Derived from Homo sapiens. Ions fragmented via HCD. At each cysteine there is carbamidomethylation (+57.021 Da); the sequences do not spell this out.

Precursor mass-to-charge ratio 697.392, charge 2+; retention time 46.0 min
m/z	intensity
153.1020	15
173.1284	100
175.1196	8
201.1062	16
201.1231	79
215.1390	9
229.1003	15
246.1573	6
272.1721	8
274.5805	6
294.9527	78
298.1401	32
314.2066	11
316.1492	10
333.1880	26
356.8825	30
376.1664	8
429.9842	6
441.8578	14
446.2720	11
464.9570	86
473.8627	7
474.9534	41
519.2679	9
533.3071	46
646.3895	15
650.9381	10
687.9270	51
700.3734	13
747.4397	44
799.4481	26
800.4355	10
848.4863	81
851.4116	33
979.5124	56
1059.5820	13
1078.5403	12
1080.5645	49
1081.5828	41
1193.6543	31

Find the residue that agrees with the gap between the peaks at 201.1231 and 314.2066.
A gap of 113.0835 fits leucine or isoleucine (L/I), residue mass 113.0841.

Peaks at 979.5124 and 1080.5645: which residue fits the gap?
Difference 101.0521, in line with threonine (T) (residue mass 101.0477).

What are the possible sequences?
1. TVLTMTTLSISAR [99%]

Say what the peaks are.
y1+ +R = 175.1196, y2+ +A = 246.1573, y3+ +S = 333.1880, y4+ +I = 446.2720, y5+ +S = 533.3071, y6+ +L = 646.3895, y7+ +T = 747.4397, y8+ +T = 848.4863, y9+ +M = 979.5124, y10+ +T = 1080.5645, y11+ +L = 1193.6543, b2+ +TV = 201.1231, b3+ +L = 314.2066, a2+ = 173.1284, LT internal = 215.1390

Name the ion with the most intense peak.
m/z 173.1284 is identified as a2+, representing the first 2 residues (TV), charge 1+, minus CO.